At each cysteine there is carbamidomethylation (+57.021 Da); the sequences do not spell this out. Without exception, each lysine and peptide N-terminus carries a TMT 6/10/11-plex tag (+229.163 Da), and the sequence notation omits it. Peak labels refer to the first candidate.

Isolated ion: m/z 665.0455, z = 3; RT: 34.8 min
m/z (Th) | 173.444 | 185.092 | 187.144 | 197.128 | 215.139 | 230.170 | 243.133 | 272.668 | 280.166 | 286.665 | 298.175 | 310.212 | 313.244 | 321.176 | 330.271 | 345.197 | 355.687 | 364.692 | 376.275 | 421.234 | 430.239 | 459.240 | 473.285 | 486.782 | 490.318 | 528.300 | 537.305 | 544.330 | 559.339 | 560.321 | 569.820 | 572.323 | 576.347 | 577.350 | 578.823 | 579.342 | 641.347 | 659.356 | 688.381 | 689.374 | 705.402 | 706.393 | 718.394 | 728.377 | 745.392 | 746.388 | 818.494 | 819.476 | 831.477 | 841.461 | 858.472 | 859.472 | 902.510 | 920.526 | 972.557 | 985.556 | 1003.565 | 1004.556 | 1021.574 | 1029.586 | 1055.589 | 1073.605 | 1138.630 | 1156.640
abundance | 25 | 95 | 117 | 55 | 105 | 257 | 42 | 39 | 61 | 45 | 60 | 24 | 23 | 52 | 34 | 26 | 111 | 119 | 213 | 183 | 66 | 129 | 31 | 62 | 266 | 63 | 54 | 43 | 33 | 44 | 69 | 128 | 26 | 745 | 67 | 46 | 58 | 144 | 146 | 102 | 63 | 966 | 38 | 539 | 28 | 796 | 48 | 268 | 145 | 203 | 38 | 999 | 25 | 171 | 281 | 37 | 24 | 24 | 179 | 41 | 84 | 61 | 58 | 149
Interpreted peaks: {"376.275": "y1 +K", "490.318": "y2 +N", "577.350": "y3 +S", "706.393": "y4 +E", "819.476": "y5 +I", "920.526": "y6 +T", "1021.574": "y7 +T", "345.197": "b1 +D", "459.240": "b2 +N", "572.323": "b3 +I", "659.356": "b4 +S", "746.388": "b5 +S", "859.472": "b6 +I", "972.557": "b7 +I", "1073.605": "b8 +T", "559.339": "y3-H2O", "560.321": "y3-NH3", "688.381": "y4-H2O", "902.510": "y6-H2O", "1003.565": "y7-H2O", "641.347": "b4-H2O", "728.377": "b5-H2O", "841.461": "b6-H2O", "1055.589": "b8-H2O", "1156.640": "b9-H2O", "544.330": "a3", "718.394": "a5", "831.477": "a6", "187.144": "int. IT-CO", "197.128": "int. IT-H2O", "215.139": "int. IT", "243.133": "int. IE", "230.170": "cleaved tag"}
Peptide: DNISSIITTIESNK 0.99
Modified residues: only the fixed ones | Elemental formula: C80[13C]8H151N19[15N]2O30 | Calculated mass: 1992.1145 Da | Precursor mass error: +0.1 ppm | Intensity explained: 81% | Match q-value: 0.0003 | Protein: Eukaryotic translation initiation factor 3 subunit M (F14P3.15, Q8W4A0) | Residues: 382-395 | Species: Arabidopsis thaliana

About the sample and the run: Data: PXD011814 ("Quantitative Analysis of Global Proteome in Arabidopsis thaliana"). The biological material was derived from Arabidopsis thaliana. Quantitative proteomics of Arabidopsis thaliana seedlings comparing the gr1 mutant with wild type. Samples were TMT 6-plex labelled, pooled and fractionated by high pH reverse-phase HPLC, so each run is one fraction of the mixed sample. Sample conditions: material: seedling. Peptides were produced with trypsin as the protease. The fragmentation method was HCD, and the measurements were made on Q Exactive.